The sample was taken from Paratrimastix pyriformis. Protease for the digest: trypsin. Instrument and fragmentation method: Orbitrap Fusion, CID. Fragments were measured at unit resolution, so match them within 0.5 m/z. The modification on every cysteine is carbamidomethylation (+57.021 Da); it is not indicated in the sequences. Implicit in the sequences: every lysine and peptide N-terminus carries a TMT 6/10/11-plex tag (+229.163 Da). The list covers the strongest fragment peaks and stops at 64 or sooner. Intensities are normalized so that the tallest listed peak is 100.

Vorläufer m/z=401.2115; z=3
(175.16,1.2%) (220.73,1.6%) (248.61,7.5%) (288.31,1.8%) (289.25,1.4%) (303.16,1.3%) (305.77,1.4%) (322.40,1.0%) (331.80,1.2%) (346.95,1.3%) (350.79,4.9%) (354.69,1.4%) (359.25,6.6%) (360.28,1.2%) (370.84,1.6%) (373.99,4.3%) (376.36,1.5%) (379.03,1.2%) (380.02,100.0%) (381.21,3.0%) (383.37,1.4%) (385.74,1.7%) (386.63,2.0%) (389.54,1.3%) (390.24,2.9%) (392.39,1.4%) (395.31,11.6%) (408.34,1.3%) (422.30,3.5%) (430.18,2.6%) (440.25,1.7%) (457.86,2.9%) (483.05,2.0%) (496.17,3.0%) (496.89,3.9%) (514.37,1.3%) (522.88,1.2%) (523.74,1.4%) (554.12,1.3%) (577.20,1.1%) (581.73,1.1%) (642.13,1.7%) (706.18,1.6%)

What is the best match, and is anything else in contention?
{"AEM[Oxidation]EHALR": "99%"}

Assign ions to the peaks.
{"precursor-H2O+++": 395.31, "y_4++": 248.61, "y_3+": 359.25, "b_5++": 422.30, "y_4+": 496.17, "b_6++": 457.86, "b_2+": 430.18, "y_6++": 386.63, "y_3+ isotope": 360.28}

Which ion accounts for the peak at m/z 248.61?
Peak at m/z 248.61, assigned y_4++: the last 4 residues (HALR), charge 2+.